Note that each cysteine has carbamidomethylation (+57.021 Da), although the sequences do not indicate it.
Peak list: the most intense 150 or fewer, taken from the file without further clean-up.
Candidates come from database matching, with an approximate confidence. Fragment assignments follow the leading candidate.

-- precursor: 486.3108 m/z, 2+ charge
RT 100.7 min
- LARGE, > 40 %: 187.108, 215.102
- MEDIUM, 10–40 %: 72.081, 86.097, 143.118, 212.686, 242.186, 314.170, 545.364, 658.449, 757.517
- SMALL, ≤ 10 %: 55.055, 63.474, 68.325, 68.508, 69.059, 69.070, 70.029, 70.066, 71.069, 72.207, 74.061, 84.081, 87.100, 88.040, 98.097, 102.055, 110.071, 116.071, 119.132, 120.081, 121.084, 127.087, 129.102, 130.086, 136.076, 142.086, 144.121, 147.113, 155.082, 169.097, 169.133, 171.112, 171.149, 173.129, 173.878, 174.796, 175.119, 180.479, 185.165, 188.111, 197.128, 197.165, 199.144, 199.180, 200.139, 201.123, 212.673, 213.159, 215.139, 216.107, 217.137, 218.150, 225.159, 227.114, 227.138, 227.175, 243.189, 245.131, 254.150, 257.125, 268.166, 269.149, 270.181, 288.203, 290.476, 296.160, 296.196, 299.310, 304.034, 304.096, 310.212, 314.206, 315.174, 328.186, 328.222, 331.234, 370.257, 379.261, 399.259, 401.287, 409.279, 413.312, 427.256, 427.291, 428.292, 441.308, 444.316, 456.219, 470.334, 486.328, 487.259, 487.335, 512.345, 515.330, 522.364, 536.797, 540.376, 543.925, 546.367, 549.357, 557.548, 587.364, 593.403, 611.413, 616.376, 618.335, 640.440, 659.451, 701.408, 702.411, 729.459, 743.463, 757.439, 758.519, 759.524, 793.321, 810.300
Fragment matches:
72.081 → Imm-V
74.061 → Imm-T
84.081 → Imm-K-NH3
86.097 → Imm-L/I
87.100 → Imm-L/I isotope
88.040 → a1
129.102 → y1-H2O
130.086 → y1-NH3
147.113 → y1
171.149 → int(VV-CO)
185.165 → int(VL-CO)
187.108 → a2
188.111 → a2 isotope
197.128 → int(LT-H2O)
199.144 → int(VV)
199.180 → int(LL-CO)
200.139 → y2-H2O
201.123 → y2-NH3
213.159 → int(VL)
215.102 → b2
215.139 → int(LT)
216.107 → b2 isotope
218.150 → y2
227.175 → int(LL)
296.160 → b3-H2O
310.212 → int(LTL-H2O)
314.170 → b3
314.206 → y3-NH3
315.174 → b3 isotope
328.222 → int(LTL)
331.234 → y3
370.257 → y7-H2O 2+
379.261 → y7 2+
399.259 → a4
427.256 → b4
427.291 → y4-NH3
428.292 → y4-NH3 isotope
441.308 → int(LTLL)
444.316 → y4
545.364 → y5
546.367 → y5 isotope
640.440 → y6-H2O
658.449 → y6
659.451 → y6 isotope
757.517 → y7
758.519 → y7 isotope
759.524 → y7 2nd isotope
Interpretation: DVVLTLLAK
Estimated confidence: confident
Theoretical neutral mass: 970.6063 Da
Precursor mass error: +0.8 ppm
Cleavages seen: 7 of 8
Source protein: glycine--tRNA ligase (CNAG_05900, J9VWX1)
Residues whose order the peaks leave open: D1-V2

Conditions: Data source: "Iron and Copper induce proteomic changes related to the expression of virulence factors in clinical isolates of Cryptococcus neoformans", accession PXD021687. Sample organism: Cryptococcus neoformans VNI. Conditions of this sample: strain: clinical isolate 2807 (VNI); material: cytoplasmic protein extract of yeast cells; medium: minimal medium. Enzyme used for proteolysis: trypsin. The instrument was Q Exactive HF.